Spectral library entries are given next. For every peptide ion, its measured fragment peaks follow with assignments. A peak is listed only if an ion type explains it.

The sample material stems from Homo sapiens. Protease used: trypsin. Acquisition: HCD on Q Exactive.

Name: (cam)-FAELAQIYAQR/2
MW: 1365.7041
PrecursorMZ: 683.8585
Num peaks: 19
101.071 5 imm(Q)
102.055 4 imm(E)
120.081 26 imm(F)
136.076 14 imm(Y)
175.119 12 y1
177.102 100 a1
248.139 61 a2
276.134 38 b2
374.213 7 y3
405.176 32 b3
518.262 10 b4
537.278 15 y4
589.300 4 b5
650.364 10 y5
778.420 17 y6
849.458 28 y7
962.543 15 y8
1091.586 34 y9
1162.622 11 y10
Assignment confidence: highly likely, 85%

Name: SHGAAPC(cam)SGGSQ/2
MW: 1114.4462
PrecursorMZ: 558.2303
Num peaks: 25
101.071 8 imm(Q)
110.071 27 imm(H)
130.050 57 y1-NH3
145.061 16 internal-SG
147.077 100 y1
202.083 16 internal-SGG
216.099 10 y2-H2O
217.082 14 y2-NH3
225.098 38 b2
234.109 39 y2
258.090 14 internal-PC(cam)
273.120 10 y3-H2O
282.120 13 b3
289.115 8 internal-SGGS
325.160 7 a4
330.143 9 y4-H2O
353.157 24 b4
406.183 8 b5-H2O
424.194 59 b5
521.248 7 b6
681.280 11 b7
692.270 19 y7
825.325 7 b9
882.349 15 b10
969.379 7 b11
Assignment confidence: almost certain, 99%